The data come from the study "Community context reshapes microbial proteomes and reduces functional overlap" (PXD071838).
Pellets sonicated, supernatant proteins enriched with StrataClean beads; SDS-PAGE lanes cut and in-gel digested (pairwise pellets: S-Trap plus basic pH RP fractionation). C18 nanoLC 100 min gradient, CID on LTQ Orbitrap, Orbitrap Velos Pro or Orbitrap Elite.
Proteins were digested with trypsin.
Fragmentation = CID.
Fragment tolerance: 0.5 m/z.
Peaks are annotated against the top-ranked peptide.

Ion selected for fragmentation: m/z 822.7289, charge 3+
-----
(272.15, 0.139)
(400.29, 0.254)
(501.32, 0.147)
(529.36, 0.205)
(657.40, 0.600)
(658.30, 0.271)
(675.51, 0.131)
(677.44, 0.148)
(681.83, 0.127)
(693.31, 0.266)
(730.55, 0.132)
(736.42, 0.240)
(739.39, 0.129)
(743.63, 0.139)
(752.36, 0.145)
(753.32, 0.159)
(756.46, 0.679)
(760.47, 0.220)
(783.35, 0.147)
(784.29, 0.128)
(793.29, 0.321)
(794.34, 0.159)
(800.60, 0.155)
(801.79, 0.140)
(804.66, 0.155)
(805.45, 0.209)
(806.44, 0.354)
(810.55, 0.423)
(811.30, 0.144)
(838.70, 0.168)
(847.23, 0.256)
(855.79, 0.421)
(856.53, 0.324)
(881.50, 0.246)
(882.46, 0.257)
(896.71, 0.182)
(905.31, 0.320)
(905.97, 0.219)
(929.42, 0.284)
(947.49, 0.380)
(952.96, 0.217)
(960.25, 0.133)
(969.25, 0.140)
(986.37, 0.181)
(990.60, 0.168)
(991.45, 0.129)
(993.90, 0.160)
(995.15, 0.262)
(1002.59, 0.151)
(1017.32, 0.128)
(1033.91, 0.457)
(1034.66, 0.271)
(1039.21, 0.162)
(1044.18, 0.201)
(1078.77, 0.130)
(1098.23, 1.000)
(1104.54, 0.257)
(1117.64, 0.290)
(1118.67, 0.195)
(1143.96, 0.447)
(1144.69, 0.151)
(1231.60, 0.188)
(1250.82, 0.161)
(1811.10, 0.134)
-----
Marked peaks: 272.15 y2, 400.29 y3, 529.36 y4, 657.40 y5, 756.46 y6, 990.60 y8, 1104.54 y9, 675.51 y11^2, 760.47 y13^2, 952.96 y17^2, 1039.21 y19^2, 947.49 b9, 1117.64 b11, 1231.60 b12, 681.83 b13^2, 855.79 b16^2, 905.31 b17^2, 1033.91 b19^2, 1098.23 b20^2, 929.42 b9-H2O, 896.71 b17-H2O^2, 806.44 a8, 658.30 y5 isotope, 991.45 y8 isotope, 1118.67 b11 isotope
Possible identities: {"ELFGDGSQLGLNMNYAVQEQPR": "99%"}
PTMs: none | Chemical formula: C106H164N30O36S | Precursor error: +0.1 ppm | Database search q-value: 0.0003 | Protein match: Glucose-1-phosphate thymidylyltransferase (SAMN02745229_02746, A0A1M5ZVS7) | Residues: 63-84 | Taxon: Butyrivibrio fibrisolvens | Neutral mass: 2465.165 Da